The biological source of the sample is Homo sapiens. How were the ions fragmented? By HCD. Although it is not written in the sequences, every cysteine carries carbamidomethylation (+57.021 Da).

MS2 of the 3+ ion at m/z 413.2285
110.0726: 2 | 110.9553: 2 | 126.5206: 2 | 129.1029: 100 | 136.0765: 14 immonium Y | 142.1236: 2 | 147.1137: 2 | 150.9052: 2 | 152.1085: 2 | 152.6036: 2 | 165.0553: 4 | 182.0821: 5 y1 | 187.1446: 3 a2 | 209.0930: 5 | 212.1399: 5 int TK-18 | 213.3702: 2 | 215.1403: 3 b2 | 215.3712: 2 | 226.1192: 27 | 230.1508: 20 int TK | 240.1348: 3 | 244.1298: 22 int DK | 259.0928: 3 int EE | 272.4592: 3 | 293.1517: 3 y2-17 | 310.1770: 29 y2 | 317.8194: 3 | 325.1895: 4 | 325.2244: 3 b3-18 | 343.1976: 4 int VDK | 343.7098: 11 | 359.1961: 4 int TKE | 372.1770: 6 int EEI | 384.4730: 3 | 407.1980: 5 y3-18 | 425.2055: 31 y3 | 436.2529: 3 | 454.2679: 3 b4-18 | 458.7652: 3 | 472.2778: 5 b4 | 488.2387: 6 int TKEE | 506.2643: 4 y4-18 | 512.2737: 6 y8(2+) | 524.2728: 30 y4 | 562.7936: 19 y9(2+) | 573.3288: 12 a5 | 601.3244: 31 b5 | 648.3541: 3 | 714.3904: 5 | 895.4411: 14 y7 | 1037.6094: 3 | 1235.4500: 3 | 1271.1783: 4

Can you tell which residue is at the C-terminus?
Y = tyrosine.

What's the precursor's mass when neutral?
1236.664 Da, which is the difference m/z − 1.00728 multiplied by 3.

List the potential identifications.
#1 LTKEEIVDKY 99%

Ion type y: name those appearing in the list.
y1, y2, y3, y4, y7, y8 and y9.

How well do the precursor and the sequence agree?
Taking 413.2273 as the calculated m/z, the error equals +2.8 ppm.

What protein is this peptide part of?
Calumenin (CALU, O43852), residues 285 to 294.

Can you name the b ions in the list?
b2, b4 and b5.